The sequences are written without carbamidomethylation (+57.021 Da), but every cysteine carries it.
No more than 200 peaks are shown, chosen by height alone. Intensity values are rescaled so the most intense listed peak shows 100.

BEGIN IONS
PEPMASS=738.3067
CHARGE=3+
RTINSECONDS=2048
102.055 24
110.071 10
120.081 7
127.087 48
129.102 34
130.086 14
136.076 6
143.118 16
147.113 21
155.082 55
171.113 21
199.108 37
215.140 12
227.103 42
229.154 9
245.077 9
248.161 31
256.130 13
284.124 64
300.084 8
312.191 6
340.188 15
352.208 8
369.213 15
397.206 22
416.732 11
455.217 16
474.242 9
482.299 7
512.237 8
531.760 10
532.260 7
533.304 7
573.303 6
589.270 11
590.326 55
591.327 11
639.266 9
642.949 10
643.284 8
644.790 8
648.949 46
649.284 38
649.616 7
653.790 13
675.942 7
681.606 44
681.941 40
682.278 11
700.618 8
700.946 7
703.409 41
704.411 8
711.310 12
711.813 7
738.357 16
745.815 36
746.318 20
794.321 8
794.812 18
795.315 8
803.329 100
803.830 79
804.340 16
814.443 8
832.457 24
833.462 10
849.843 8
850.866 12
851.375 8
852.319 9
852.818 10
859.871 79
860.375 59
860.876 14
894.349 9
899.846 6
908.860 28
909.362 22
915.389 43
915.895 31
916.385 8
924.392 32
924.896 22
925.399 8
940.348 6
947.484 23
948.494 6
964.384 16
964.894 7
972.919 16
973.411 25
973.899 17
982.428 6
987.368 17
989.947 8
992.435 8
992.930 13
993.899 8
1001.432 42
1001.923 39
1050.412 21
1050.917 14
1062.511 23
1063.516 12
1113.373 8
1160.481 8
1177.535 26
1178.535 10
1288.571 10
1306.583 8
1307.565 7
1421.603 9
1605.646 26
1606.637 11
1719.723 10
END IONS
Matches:
#1 IGPELDS(+79.97)DEDDDELGRETK 99%
Mods: phosphorylation on S7; Chemical formula: C86H138N23O43P; Error: -3.3 ppm; Share of listed intensity explained: 75%; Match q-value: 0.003; Peptide ends: one end was not made by the enzyme
Peak labels:
803.329	y14-H3PO4 2+
803.830	y14-H3PO4 2+ M+1
859.871	y15-H3PO4 2+
284.124	GPE internal
860.375	y15-H3PO4 2+ M+1
155.082	GP internal
590.326	y5
127.087	GP-CO internal
681.606	y17 3+
1001.432	y18-H3PO4 2+
227.103	PE internal
703.409	y6
681.941	y17 3+ M+1
199.108	PE-CO internal
745.815	y13-H3PO4 2+
129.102	y1-H2O
924.392	y16-H3PO4 2+
248.161	y2
908.860	y15 2+
1605.646	y14-H3PO4
1177.535	y10
832.457	y7
102.055	immonium E
1062.511	y9
947.484	y8
924.896	y16-H3PO4 2+ M+1
397.206	b4
909.362	y15 2+ M+1
171.113	b2
1050.412	y18 2+
147.113	y1
746.318	y13-H3PO4 2+ M+1
794.812	y13 2+
143.118	a2
455.217	PELD internal
972.919	y17-H3PO4 2+
964.384	y16-H2O 2+
369.213	a4
340.188	PEL internal
860.876	y15-H3PO4 2+ M+2
1050.917	y18 2+ M+1
130.086	y1-NH3
653.790	y11 2+
711.310	y12 2+
1063.516	y9 M+1
589.270	y10 2+
1606.637	y14-H3PO4 M+1
416.732	y7 2+
591.327	y5 M+1
682.278	y17 3+ M+2
1178.535	y10 M+1
852.818	y14 2+ M+1
833.462	y7 M+1
1288.571	y11-H2O
531.760	y9 2+
474.242	y8 2+
1421.603	y12
245.077	DE internal
852.319	y14 2+
644.790	y11-H2O 2+
352.208	y6 2+
1306.583	y11
704.411	y6 M+1
700.618	y18 3+
814.443	y7-H2O
925.399	y16-H3PO4 2+ M+2
795.315	y13 2+ M+1
964.894	y16-H2O 2+ M+1
700.946	y18 3+ M+1
532.260	y9 2+ M+1
711.813	y12 2+ M+1
533.304	y4
948.494	y8 M+1
573.303	y5-NH3
899.846	y15-H2O 2+

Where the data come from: The sample was taken from Homo sapiens. Experimental condition: strain: HEK293T; material: cells, anti-FLAG immunoprecipitate (DVL3 gel band); genotype: FLAG-DVL3 overexpression; treatment: NEK2 co-expression; extract: TiO2 phosphopeptide enrichment. For digestion, trypsin was used. These are HCD spectra acquired on LTQ Orbitrap Elite.